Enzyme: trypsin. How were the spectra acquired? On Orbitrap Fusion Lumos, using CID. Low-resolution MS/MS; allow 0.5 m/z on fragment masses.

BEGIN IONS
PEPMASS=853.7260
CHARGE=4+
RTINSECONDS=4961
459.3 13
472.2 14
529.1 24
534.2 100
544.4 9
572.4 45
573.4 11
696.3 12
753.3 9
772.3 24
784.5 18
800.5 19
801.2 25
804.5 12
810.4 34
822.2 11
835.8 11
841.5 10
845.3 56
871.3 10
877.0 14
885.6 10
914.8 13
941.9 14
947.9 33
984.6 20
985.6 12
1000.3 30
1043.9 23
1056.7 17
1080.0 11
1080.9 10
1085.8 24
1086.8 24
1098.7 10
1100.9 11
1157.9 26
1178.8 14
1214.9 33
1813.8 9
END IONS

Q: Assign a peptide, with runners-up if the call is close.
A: (tmt)-TQIPDTVNGGNSGNLDGEK(tmt)PPEK(tmt)K(tmt)
How sure: confident

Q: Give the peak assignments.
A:
- 459.3: b2
- 529.1: y5++
- 544.4: a3
- 572.4: b3
- 573.4: b3 iso1
- 696.3: y13+++
- 753.3: y15+++
- 772.3: y16+++ or y7++
- 784.5: b5
- 800.5: y8++
- 810.4: y17+++
- 877.0: y19+++
- 885.6: b6
- 914.8: y10++
- 947.9: y21+++
- 984.6: b7
- 985.6: b7 iso1
- 1000.3: y12++ or b18++
- 1043.9: y13++
- 1056.7: y5
- 1098.7: b8
- 1100.9: y14++
- 1157.9: y16++
- 1178.8: b19++
- 1214.9: y17++

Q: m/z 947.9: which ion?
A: m/z 947.9, ion y21+++, the last 21 residues (PDTVNGGNSGNLDGEKPPEKK), charge 3+.

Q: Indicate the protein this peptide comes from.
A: Ras-related protein Rab-27B (RAB27B, O00194), residues 192 to 215.

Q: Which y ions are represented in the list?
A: y5, y8, y10, y13, y14, y15, y16, y17, y19 and y21.